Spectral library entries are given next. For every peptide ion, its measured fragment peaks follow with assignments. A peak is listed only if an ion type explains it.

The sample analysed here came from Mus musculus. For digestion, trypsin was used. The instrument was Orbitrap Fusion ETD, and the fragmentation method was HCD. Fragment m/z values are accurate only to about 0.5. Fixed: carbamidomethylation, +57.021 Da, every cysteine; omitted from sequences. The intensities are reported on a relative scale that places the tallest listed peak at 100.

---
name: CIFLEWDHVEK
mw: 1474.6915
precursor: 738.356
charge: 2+
m_z: [129.0, 147.2, 246.1, 274.0, 421.2, 512.3, 729.2, 813.5, 814.4, 942.5, 1055.5, 1202.6]
RelativeIntensity: [26, 16, 100, 43, 30, 22, 18, 27, 16, 20, 17, 28]
ann: ["y_1-18", "y_1", "a_2", "b_2", "b_3", "y_4", "parent-18(2+)", "y_6", "y_6+i", "y_7", "y_8", "y_9"]
Posterior probability: 98%